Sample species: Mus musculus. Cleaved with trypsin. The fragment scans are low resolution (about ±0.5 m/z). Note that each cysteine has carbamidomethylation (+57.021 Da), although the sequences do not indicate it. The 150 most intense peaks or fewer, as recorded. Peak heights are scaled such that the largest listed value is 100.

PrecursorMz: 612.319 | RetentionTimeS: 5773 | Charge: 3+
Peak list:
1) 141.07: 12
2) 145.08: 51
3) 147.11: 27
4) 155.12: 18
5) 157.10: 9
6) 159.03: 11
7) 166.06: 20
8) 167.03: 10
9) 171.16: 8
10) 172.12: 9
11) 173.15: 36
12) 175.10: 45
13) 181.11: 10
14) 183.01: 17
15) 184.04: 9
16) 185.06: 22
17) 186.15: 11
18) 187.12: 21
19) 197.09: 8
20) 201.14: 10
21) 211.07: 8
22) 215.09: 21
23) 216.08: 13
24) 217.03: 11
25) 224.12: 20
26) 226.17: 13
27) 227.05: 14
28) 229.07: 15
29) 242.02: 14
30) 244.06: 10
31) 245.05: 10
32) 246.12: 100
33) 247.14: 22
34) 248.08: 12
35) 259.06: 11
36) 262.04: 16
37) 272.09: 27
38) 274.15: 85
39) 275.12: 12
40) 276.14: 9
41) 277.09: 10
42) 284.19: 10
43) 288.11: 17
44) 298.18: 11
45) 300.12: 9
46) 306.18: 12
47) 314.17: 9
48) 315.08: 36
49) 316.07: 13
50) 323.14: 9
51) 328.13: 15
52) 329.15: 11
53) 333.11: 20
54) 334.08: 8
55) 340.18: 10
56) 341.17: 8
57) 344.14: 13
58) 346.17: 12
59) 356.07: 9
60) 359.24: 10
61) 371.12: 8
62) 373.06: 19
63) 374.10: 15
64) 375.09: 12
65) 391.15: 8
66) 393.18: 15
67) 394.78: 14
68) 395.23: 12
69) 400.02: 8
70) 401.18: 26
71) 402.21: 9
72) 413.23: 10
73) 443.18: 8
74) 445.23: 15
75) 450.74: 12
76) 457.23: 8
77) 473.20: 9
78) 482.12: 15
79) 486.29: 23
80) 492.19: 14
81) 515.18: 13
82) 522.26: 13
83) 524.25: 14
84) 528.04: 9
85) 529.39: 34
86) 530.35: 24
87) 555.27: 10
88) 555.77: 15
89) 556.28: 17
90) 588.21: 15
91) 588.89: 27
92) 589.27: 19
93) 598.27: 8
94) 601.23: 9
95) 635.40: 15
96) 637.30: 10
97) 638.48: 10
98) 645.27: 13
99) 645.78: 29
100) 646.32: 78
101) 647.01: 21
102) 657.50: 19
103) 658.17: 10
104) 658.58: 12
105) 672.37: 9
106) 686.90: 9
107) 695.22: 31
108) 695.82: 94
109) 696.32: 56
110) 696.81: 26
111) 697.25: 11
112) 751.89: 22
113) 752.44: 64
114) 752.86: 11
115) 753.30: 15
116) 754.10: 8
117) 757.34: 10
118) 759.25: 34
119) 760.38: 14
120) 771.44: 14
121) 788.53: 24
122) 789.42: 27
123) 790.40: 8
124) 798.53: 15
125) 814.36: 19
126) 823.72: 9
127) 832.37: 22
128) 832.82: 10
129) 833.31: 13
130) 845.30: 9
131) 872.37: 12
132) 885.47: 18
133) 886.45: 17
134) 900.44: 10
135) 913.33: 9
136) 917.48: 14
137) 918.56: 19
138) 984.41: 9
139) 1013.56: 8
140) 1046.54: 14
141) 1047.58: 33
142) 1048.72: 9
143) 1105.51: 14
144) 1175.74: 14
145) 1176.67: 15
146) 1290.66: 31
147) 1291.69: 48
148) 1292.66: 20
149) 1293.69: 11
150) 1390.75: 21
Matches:
1. ATCLVDEEEMKKLLR [99%]
Molecular formula: C77H135N21O26S2; Explained intensity: 24%; Backbone bonds with an ion: 11 of 14; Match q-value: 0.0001; Protein: Inter-alpha-trypsin inhibitor heavy chain H1 (Itih1, Q61702); Observed mass: 1833.935 Da; Stretches of unproven order: A1-T2, K12-L14
Labelled peaks:
- 175.10: y1
- 529.39: y4
- 657.50: y5
- 788.53: y6
- 917.48: y7
- 1046.54: y8
- 1175.74: y9
- 1290.66: y10
- 646.32: y10^2
- 695.82: y11^2
- 751.89: y12^2
- 173.15: b2
- 333.11: b3
- 789.42: b7
- 1047.58: b9
- 157.10: y1-H2O
- 155.12: b2-H2O
- 315.08: b3-H2O
- 145.08: a2
- 524.25: b9^2 or y8^2
- 790.40: b7 iso1
- 1048.72: b9 iso1